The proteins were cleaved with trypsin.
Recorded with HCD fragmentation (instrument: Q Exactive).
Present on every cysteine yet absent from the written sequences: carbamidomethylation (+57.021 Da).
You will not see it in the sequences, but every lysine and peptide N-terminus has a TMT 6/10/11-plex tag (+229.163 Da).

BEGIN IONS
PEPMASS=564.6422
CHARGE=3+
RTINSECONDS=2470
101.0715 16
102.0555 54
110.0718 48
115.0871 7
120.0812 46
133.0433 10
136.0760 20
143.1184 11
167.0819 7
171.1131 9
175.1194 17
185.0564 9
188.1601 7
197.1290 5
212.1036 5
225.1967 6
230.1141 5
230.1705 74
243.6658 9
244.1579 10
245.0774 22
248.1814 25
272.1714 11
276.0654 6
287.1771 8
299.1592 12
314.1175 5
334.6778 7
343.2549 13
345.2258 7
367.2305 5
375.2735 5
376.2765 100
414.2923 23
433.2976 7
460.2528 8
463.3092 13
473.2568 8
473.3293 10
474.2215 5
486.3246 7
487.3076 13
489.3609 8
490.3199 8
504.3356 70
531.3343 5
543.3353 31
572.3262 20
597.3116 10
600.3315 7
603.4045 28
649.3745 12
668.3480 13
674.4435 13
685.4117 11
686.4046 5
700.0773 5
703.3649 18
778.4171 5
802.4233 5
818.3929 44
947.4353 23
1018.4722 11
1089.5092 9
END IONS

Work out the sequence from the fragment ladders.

Given a precursor m/z of 564.6422 and a charge of 3+, the neutral mass equals 1690.905 Da.

Starting from water plus a proton (19.018), the y series reads from the C-terminus:
y1 376.2765: +357.2587 = K(+229.16)
y2 504.3356: +128.0591 = Q
y3 603.4045: +99.0689 = V
y4 674.4435: +71.0390 = A
From the final y ion to the whole peptide (MH+): 1017.47 = a gap of unknown composition

b-ion series, N-terminus onward, starting at 1.007 (a proton):
b1 343.2549: +342.2476 = L/I with the terminal +229.16
b2 414.2923: +71.0374 = A
b3 543.3353: +129.0430 = E
b4 703.3649: +160.0296 = C(+57.02)
b5 818.3929: +115.0280 = D
b6 947.4353: +129.0424 = E
b7 1018.4722: +71.0369 = A
b8 1089.5092: +71.0370 = A
Step from the final b ion to the whole peptide (MH+ - H2O): 584.39 = a gap of unknown composition

The spectrum is assigned to IAECDEAAVQK, calculated mass 1690.897 Da. The steps do not tell L from I, so the letters chosen there are not shown by the ladders.

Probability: 0.99
What each peak is: y1 (376.2765), y2 (504.3356), y3 (603.4045), y4 (674.4435), b1 (343.2549), b2 (414.2923), b3 (543.3353), b4 (703.3649), b5 (818.3929), b6 (947.4353), b7 (1018.4722), b8 (1089.5092), y2-H2O (486.3246), y2-NH3 (487.3076), y2-NH3^2+ (244.1579), Imm-Q (101.0715), Imm-E (102.0555), Imm-C(cam) (133.0433), whole tag (230.1705)